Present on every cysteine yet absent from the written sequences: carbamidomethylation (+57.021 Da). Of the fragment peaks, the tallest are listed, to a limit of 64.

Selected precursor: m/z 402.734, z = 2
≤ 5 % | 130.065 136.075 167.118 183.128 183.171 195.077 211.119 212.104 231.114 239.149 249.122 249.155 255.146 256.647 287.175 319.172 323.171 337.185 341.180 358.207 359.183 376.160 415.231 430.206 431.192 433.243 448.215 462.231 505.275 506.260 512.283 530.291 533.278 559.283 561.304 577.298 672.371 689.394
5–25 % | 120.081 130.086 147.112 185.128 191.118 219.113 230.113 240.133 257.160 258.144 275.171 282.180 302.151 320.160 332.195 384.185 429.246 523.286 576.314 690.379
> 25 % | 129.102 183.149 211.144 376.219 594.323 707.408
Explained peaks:
m/z 147.112: y1
m/z 275.171: y2
m/z 376.219: y3
m/z 523.286: y4
m/z 594.323: y5
m/z 707.408: y6
m/z 211.144: b2
m/z 282.180: b3
m/z 429.246: b4
m/z 530.291: b5
m/z 129.102: y1-H2O
m/z 130.086: y1-NH3
m/z 257.160: y2-H2O
m/z 258.144: y2-NH3
m/z 358.207: y3-H2O
m/z 505.275: y4-H2O
m/z 506.260: y4-NH3
m/z 576.314: y5-H2O
m/z 577.298: y5-NH3
m/z 689.394: y6-H2O
m/z 690.379: y6-NH3
m/z 512.283: b5-H2O
m/z 183.149: a2
m/z 185.128: internal LA
m/z 191.118: internal AF-CO
m/z 212.104: internal TQ-H2O
m/z 219.113: internal AF
m/z 230.113: internal TQ
m/z 231.114: internal FT-H2O
m/z 249.122: internal FT
m/z 302.151: internal AFT-H2O
m/z 320.160: internal AFT
m/z 332.195: internal LAF
m/z 433.243: internal LAFT
m/z 448.215: internal AFTQ
m/z 120.081: immonium F
Likeliest peptide: PLAFTQK - 99%
Intensity explained: 88% | Bond coverage: 6 of 6 | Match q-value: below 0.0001 | Precursor neutral mass: 803.453 Da | Specificity: one end was not made by the enzyme | Order not fixed by the main ion series: none

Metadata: The sample originates from Homo sapiens. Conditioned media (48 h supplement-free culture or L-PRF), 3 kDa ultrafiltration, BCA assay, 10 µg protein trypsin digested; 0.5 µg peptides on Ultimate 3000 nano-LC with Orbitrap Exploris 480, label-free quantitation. Sample details: material: L-PRF conditioned medium; extract: conditioned medium, 3 kDa ultrafiltration. The digestion used trypsin. Fragmentation | HCD.